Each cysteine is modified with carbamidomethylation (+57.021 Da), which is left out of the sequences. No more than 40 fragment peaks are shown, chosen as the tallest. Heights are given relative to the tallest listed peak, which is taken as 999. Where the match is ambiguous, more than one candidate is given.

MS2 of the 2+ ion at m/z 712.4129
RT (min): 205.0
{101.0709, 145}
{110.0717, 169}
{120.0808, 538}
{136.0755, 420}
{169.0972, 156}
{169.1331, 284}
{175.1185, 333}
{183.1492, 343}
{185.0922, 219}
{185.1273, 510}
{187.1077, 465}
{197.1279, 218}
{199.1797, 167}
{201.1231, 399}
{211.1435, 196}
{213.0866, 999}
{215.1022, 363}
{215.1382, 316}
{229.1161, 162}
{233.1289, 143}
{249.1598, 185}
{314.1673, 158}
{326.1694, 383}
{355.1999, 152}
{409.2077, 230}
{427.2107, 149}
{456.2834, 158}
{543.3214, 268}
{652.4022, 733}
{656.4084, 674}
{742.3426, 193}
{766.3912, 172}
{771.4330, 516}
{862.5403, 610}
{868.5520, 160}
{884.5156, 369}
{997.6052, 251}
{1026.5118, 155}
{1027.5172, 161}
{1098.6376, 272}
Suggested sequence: PDLTLIDLPGITR (confidence 65%); or PDLTIIDLPGITR (confidence 30%)
The sequence fits with Ile and with Leu.
Ion assignments, taking the likeliest candidate:
b2	213.0866
y6	656.4084
y7	771.4330
b3	326.1694
y8	884.5156
y1	175.1185
y10	1098.6376
y5	543.3214
y9	997.6052
b4-H2O	409.2077
a2	185.0922
b4	427.2107

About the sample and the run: Origin (species): Homo sapiens. How were the ions fragmented? By HCD.